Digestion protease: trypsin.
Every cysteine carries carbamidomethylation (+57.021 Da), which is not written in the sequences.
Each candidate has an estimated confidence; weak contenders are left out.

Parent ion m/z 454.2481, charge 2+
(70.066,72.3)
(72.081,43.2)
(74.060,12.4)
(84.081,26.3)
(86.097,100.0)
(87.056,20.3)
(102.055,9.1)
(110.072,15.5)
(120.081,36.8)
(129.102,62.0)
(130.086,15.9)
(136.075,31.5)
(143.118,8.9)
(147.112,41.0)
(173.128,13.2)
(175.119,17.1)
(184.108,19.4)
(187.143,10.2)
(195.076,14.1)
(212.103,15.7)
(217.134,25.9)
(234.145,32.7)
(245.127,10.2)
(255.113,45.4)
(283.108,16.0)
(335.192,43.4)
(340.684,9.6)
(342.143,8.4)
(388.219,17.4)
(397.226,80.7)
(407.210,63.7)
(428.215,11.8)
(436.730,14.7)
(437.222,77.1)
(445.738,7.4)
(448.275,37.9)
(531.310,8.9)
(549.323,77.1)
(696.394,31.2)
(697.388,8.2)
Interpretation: NPFTLTSK
Probability: 99%
Modifications: none | Elemental formula: C41H66N10O13 | Calculated monoisotopic mass: 906.4811 Da | Mass error: +0.6 ppm | Backbone bonds with an ion: 7 of 7 | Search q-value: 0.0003 | Neutral mass: 906.482 Da
Peak annotations:
imm(L/I)	86.097
y7++	397.226
y5+	549.323
imm(P)	70.066
y1-H2O+	129.102
y3+	335.192
y1+	147.112
y4+	448.275
imm(F)	120.081
y2+	234.145
y6+	696.394
imm(K-NH3)	84.081
int PF-CO	217.134
a1+	87.056
a2+	184.108
y7-H2O++	388.219
y1-NH3+	130.086
b2+	212.103
b2-NH3+	195.076
imm(T)	74.060
int PF	245.127
y5-H2O+	531.310
b3-NH3+	342.143
prec-NH3++	445.738